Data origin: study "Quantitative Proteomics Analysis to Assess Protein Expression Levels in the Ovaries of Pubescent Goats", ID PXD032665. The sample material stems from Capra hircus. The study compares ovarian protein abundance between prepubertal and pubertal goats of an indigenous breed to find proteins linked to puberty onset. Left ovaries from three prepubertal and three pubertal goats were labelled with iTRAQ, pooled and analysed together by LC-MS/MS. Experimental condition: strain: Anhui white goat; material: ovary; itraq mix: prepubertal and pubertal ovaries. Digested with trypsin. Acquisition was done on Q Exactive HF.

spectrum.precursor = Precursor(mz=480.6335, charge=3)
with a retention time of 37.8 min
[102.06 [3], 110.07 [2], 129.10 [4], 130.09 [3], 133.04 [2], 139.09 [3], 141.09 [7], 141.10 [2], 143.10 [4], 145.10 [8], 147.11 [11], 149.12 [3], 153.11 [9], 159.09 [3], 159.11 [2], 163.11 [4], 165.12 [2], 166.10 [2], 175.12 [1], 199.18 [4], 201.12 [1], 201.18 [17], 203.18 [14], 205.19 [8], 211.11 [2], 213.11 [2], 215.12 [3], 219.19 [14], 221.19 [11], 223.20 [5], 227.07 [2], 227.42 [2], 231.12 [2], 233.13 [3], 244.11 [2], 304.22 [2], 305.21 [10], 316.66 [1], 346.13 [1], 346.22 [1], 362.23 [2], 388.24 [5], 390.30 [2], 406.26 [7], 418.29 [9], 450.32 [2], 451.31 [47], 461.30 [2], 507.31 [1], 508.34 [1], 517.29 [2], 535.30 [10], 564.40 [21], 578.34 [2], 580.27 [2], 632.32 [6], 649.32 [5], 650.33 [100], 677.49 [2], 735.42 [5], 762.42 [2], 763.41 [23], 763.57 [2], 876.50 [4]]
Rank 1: [iTRAQ8plex]-TEDIIIK[iTRAQ8plex]
Confidence: 65%
Other possibilities: [iTRAQ8plex]-TEDILLK[iTRAQ8plex] (confidence 35%)
These differ only by I and L, which have the same mass.
Observed mass: 1438.879 Da
Labelled peaks (top candidate):
102.06: E immonium
305.21: tag ion
406.26: b1
451.31: y1
507.31: a2
517.29: b2-H2O
535.30: b2
564.40: y2
632.32: b3-H2O
650.33: b3
677.49: y3
735.42: a4
763.41: b4
876.50: b5